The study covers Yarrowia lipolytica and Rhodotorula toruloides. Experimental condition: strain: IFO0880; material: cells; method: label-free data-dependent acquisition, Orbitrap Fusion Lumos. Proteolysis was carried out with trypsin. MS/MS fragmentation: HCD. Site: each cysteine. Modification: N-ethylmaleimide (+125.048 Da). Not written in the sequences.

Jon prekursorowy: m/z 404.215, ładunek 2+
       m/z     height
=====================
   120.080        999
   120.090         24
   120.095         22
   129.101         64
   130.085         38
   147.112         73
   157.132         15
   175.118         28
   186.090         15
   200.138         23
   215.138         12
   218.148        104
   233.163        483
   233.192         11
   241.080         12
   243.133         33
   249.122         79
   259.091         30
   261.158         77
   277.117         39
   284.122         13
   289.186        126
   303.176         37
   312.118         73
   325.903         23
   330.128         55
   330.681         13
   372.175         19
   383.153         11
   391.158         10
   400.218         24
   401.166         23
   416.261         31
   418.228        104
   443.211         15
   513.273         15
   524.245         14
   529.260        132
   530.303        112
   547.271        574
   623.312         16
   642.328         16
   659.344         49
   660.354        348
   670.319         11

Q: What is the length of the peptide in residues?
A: 7 residues long.

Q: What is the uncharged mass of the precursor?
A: In daltons, 806.415, from (m/z − 1.00728) × 2.

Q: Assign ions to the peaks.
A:
m/z 147.112: y(1)
m/z 218.148: y(2)
m/z 289.186: y(3)
m/z 418.228: y(4)
m/z 547.271: y(5)
m/z 660.354: y(6)
m/z 330.681: y(6)²⁺
m/z 261.158: b(2)
m/z 129.101: y(1)-H2O
m/z 130.085: y(1)-NH3
m/z 200.138: y(2)-H2O
m/z 400.218: y(4)-H2O
m/z 529.260: y(5)-H2O
m/z 233.163: a(2)
m/z 215.138: int LE-CO
m/z 241.080: int EE-H2O
m/z 243.133: int LE
m/z 259.091: int EE
m/z 312.118: int EEA-H2O
m/z 330.128: int EEA
m/z 372.175: int LEE
m/z 401.166: int EEAA
m/z 443.211: int LEEA
m/z 120.080: immonium F

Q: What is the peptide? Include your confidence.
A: FLEEAAK (prob. 99%)
Likely also present: FENLGAR (2+, m/z 403.71): y(1) 175.118, b(2) 277.117, y(3) 303.176, b(3) 391.158, y(4) 416.261, y(5) 530.303, y(6) 659.344